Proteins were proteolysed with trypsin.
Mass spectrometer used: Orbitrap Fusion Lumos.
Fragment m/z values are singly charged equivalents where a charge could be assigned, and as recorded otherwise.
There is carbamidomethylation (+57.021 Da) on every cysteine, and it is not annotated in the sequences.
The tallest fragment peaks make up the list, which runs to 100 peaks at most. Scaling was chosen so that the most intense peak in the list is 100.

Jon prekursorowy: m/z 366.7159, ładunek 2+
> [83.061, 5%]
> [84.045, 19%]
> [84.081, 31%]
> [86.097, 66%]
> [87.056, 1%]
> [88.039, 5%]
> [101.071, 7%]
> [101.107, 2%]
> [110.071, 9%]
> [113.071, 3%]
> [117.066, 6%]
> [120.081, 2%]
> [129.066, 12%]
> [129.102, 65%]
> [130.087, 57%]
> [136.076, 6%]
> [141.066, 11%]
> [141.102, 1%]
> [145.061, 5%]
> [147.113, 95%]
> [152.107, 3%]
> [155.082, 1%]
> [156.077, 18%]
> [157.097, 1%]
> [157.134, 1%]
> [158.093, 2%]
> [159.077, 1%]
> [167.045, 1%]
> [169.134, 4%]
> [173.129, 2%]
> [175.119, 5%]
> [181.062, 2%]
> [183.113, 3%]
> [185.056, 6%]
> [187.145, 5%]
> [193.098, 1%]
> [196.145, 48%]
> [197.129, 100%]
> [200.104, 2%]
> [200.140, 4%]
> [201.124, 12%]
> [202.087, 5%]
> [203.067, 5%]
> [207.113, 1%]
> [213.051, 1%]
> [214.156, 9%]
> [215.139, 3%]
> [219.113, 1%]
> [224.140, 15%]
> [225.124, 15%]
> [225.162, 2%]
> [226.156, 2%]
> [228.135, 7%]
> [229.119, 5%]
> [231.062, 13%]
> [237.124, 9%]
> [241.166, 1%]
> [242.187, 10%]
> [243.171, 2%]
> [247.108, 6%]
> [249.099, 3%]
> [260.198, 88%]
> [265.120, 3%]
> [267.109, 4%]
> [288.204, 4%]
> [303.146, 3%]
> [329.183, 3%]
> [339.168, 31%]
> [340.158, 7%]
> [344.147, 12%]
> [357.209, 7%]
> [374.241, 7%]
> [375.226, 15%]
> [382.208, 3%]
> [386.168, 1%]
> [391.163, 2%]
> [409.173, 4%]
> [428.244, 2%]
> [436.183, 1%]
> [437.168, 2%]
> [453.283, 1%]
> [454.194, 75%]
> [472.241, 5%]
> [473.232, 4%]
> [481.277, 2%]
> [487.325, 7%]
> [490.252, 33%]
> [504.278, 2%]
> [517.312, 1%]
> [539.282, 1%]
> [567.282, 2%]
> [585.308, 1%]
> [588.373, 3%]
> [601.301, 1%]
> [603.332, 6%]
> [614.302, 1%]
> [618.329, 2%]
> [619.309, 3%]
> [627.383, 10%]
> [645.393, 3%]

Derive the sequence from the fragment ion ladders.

Charge 2+ and m/z 366.7159 put the neutral mass of the precursor at 731.417 Da.

Starting from water plus a proton (19.018), the y series reads from the C-terminus:
y1 147.113: +128.095 = K
y2 260.198: +113.085 = L/I
y3 374.241: +114.043 = N
y4 487.325: +113.084 = L/I
y5 588.373: +101.048 = T
y6 645.393: +57.020 = G
What is left from the last y ion to MH+: 87.03 = S

Take a proton (1.007) as the start and read the b series from the N-terminus:
b2 145.061: +144.054 = maybe G + S; order not shown
b ion 473.232: +328.171 = a gap of unknown composition
Remainder from the last b ion to MH+ minus water: 241.18 = maybe K + L/I; order not shown

The match is SGTLNLK (calculated mass 731.418 Da). Caveat: nothing in these steps tells L from I.

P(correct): 99%
Peak labels: y(1) at 147.113; y(2) at 260.198; immonium L/I at 86.097; y(1)-H2O at 129.102; y(1)-NH3 at 130.087; immonium K-NH3 at 84.081; y(6)-H2O at 627.383; y(2)-H2O at 242.187; y(3) at 374.241; y(4) at 487.325; a(2) at 117.066; b(2) at 145.061; b(5) at 473.232; y(5) at 588.373; internal TLN at 329.183; y(6) at 645.393; immonium K at 101.107; y(2)-NH3 at 243.171; immonium N at 87.056